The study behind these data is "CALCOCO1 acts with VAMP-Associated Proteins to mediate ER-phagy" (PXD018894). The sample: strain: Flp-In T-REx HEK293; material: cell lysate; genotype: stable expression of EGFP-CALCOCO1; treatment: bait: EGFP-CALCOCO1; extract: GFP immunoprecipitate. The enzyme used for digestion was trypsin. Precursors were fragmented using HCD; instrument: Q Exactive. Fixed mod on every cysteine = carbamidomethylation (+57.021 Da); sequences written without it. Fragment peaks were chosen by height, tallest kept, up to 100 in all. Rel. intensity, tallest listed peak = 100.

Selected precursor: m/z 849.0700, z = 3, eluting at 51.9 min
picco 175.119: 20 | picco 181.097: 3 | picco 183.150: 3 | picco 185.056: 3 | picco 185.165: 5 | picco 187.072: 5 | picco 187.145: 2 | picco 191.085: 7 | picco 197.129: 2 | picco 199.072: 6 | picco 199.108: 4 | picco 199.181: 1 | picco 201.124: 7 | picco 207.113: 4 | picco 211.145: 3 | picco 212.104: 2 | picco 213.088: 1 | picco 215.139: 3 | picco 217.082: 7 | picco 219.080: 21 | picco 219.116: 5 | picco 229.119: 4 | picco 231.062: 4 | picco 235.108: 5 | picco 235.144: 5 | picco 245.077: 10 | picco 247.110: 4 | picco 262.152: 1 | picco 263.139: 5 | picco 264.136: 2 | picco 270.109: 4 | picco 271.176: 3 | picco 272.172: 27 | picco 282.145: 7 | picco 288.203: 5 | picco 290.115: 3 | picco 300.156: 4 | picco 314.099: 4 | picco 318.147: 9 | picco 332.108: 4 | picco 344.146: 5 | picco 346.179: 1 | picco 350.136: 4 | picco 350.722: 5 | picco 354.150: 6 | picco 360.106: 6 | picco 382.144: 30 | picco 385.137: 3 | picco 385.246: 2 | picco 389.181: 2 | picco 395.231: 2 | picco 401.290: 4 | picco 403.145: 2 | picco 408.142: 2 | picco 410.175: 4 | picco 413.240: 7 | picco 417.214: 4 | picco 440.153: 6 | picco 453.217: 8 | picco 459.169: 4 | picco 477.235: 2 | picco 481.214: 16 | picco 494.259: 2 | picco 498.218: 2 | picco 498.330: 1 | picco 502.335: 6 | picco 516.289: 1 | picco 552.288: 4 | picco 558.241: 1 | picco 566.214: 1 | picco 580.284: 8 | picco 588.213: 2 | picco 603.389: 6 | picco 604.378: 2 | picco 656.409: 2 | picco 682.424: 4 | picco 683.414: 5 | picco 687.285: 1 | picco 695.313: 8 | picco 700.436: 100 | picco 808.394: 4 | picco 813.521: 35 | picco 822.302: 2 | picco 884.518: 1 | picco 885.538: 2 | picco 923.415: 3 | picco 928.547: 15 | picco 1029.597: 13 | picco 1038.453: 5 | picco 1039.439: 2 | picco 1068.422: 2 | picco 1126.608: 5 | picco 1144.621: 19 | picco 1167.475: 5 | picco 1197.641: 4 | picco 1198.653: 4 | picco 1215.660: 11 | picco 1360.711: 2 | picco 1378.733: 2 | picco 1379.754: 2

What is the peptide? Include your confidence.
1) M[+15.9949]AYVVDLDDEYADTDIPTTLIR 99%

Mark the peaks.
[(175.119, "y_1"), (288.203, "y_2"), (401.290, "y_3"), (502.335, "y_4"), (603.389, "y_5"), (700.436, "y_6"), (350.722, "y_6++"), (813.521, "y_7"), (928.547, "y_8"), (1029.597, "y_9"), (1144.621, "y_10"), (1215.660, "y_11"), (1378.733, "y_12"), (219.080, "b_2"), (382.144, "b_3"), (481.214, "b_4"), (580.284, "b_5"), (695.313, "b_6"), (808.394, "b_7"), (923.415, "b_8"), (1038.453, "b_9"), (1167.475, "b_10"), (271.176, "y_2-NH3"), (682.424, "y_6-H2O"), (683.414, "y_6-NH3"), (1126.608, "y_10-H2O"), (1197.641, "y_11-H2O"), (1360.711, "y_12-H2O"), (318.147, "b_3-CH4SO"), (417.214, "b_4-CH4SO"), (191.085, "a_2"), (354.150, "a_3"), (453.217, "a_4"), (552.288, "a_5"), (181.097, "internal-PT-H2O"), (183.150, "internal-IP-CO"), (187.072, "internal-AD"), (187.145, "internal-TL-CO"), (197.129, "internal-TL-H2O"), (199.072, "internal-DT-H2O"), (199.108, "internal-PT"), (201.124, "internal-DL-CO"), (207.113, "internal-AY-CO"), (211.145, "internal-IP"), (215.139, "internal-TL"), (217.082, "internal-DT"), (229.119, "internal-DL"), (231.062, "internal-DD"), (235.108, "internal-AY"), (235.144, "internal-YV-CO"), (245.077, "internal-DE"), (263.139, "internal-YV"), (282.145, "internal-PTT-H2O"), (300.156, "internal-PTT"), (314.099, "internal-DTD-H2O"), (332.108, "internal-DTD"), (344.146, "internal-DLD"), (350.136, "internal-YAD"), (360.106, "internal-DDE"), (403.145, "internal-ADTD"), (408.142, "internal-DEY"), (413.240, "internal-IPTT"), (477.235, "internal-YVVD"), (1198.653, "y_11-H2O iso1")]

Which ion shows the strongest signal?
The ion y_6 accounts for m/z 700.436: the last 6 residues (PTTLIR), charge 1+.